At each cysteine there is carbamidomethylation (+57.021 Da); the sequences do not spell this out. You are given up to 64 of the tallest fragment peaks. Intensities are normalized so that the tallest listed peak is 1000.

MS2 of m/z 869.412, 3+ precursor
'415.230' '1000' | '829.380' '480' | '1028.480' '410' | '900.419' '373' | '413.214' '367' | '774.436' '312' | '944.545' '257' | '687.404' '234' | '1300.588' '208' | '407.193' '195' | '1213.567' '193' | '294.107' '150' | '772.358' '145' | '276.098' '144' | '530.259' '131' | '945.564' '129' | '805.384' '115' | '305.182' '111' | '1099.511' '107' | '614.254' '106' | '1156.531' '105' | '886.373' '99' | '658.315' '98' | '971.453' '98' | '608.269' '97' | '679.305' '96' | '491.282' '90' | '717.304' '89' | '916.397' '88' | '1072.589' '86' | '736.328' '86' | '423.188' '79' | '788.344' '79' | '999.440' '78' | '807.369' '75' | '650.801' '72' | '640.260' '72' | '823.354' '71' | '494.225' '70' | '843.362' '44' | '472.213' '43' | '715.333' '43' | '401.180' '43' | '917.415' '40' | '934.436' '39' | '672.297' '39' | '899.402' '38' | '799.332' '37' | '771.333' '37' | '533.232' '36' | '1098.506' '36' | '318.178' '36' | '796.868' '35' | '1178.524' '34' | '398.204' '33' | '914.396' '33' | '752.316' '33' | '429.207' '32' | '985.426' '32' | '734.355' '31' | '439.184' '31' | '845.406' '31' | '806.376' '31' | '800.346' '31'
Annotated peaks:
774.436	y8
944.545	y10
687.404	y7
305.182	y3
491.282	y5
717.304	b7
916.397	b9
1072.589	y11
788.344	b8
401.180	int QSGQ
985.426	b10-H2O
845.406	y17++
Possible peptides:
1. ATEETGQAQSGQANCQGLSPVSVASK selected as M+1 (prob. 0.90)
Modified residues: only the fixed ones; Calculated mass: 2604.2086 Da; Protein: Zinc finger transcription factor Trps1 (TRPS1, Q9UHF7); Position in protein: 160-185

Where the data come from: Organism: Homo sapiens. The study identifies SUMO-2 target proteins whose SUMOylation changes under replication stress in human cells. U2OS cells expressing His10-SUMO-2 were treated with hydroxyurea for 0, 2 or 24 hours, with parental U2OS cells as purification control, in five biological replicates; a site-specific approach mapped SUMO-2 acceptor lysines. Conditions of this sample: strain: U2OS; treatment: hydroxyurea; time: 2 h; extract: His10-SUMO-2 conjugate purification (denaturing). The digest was prepared with trypsin. Peptides were fragmented with HCD.